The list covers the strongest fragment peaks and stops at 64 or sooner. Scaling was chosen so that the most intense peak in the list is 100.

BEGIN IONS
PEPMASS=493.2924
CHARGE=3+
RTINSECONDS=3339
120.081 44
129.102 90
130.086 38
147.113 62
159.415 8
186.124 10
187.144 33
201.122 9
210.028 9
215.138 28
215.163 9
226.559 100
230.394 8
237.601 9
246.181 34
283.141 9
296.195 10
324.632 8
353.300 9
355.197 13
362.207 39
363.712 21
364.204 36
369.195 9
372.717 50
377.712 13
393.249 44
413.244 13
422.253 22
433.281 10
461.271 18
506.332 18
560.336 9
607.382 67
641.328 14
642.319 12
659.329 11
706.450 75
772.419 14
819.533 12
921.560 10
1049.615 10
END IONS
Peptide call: KDGKETIVTLFVK
Confidence: confident
Other candidates: -
Modified residues: none; Theoretical neutral mass: 1476.8552 Da; Share of listed intensity explained: 63%; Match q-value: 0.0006; Protein match: Uncharacterized protein (CBS1_04960, A0ABX5QRW9); Location: 302-314; Order taken from the database: K1-K4, E5-T6
Fragment assignments:
y1-H2O	129.102
y6	706.450
y5	607.382
y1	147.113
y3	393.249
F immonium	120.081
internal TLF	362.207
y1-NH3	130.086
y2	246.181
internal TI-CO	187.144
internal TI	215.138
y4	506.332
b7	772.419
b6-H2O	641.328
b7-H2O^2	377.712
y7	819.533
b6	659.329
internal GK	186.124
y9	1049.615
internal VT	201.122
b3-H2O	283.141

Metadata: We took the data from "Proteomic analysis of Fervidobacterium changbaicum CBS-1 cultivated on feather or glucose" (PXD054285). Species sampled: Fervidobacterium changbaicum. Conditions of this sample: strain: CBS-1; genome: CP026721. Proteolysis: trypsin. Instrument used: Orbitrap Exploris 480.